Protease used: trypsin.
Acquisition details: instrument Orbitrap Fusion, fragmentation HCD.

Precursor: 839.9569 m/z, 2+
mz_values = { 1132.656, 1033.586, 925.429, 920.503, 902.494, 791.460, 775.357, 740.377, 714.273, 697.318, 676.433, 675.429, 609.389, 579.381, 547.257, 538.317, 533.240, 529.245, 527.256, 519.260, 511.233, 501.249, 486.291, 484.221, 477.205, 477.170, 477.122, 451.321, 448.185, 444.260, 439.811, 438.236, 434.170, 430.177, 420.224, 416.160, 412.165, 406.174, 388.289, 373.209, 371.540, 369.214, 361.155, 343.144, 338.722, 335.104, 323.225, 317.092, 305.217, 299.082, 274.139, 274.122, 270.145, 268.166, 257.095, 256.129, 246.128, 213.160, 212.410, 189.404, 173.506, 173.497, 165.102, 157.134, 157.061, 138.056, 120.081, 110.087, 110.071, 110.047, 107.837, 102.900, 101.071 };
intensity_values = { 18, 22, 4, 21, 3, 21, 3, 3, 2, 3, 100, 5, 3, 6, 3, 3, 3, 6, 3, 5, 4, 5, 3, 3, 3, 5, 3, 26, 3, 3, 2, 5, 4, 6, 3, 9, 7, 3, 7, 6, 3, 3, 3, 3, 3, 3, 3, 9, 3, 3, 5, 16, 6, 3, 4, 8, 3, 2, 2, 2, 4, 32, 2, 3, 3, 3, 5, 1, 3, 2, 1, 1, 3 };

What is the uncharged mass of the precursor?
1677.899 Da, from (m/z − 1.00728) × 2.

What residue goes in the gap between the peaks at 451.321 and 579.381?
Observed difference: 128.060. Matching residue: glutamine (Q). Residue mass: 128.059.

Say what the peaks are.
imm. Q 101.071, VI internal 213.160, a2+ 246.128, SSV-H2O internal 256.129, b2+ 274.122, SSV internal 274.139, whole tag 305.217, C[+57.0215]SS-H2O internal 317.092, C[+57.0215]SS internal 335.104, b3-H2O+ 343.144, b3+ 361.155, SSVV internal 373.209, b4-H2O+ 430.177, C[+57.0215]SSV internal 434.170, b4+ 448.185, y1+ 451.321, a5+ 519.260, b5-H2O+ 529.245, b5+ 547.257, y2+ 579.381, y3+ 676.433, y4+ 791.460, y5-H2O+ 902.494, y5+ 920.503, y6+ 1033.586, y7+ 1132.656

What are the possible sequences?
LC[+57.0215]SSVVIEDPQK[+304.2071]
Confidence: very high